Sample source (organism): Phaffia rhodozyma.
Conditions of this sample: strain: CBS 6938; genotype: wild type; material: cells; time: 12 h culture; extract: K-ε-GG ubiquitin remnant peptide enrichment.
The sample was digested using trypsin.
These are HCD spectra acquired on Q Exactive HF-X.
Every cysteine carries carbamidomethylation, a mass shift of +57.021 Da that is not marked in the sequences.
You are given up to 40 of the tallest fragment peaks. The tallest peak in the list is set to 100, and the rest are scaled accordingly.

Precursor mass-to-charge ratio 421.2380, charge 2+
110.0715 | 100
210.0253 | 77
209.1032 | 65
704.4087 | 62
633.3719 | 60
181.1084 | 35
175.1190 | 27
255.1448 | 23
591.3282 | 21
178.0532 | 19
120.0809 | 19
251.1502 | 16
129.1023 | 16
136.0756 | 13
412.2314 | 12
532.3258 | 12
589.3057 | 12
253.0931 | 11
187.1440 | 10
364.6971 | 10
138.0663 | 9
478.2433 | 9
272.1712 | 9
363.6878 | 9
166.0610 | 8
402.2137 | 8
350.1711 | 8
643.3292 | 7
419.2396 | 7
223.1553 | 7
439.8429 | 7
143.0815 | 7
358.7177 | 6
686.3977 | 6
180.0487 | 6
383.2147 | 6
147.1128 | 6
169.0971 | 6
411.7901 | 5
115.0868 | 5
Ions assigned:
m/z 175.1190: y1 +R
m/z 272.1712: y2 +P
m/z 419.2396: y3 +F
m/z 532.3258: y4 +L
m/z 633.3719: y5 +T
m/z 704.4087: y6 +A
m/z 209.1032: b2 +HA
m/z 255.1448: y2-NH3
m/z 402.2137: y3-NH3
m/z 686.3977: y6-H2O
m/z 181.1084: a2
m/z 412.2314: prec-H2O^2
m/z 110.0715: imm(H)
m/z 120.0809: imm(F)
Proposed sequence: HATLFPR
Assignment confidence: 99%
Molecular formula: C39H60N12O9
Calculated mass: 840.4606 Da
Precursor error: +1.0 ppm
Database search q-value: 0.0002
Protein's organism: Phaffia rhodozyma
Neutral mass: 840.461 Da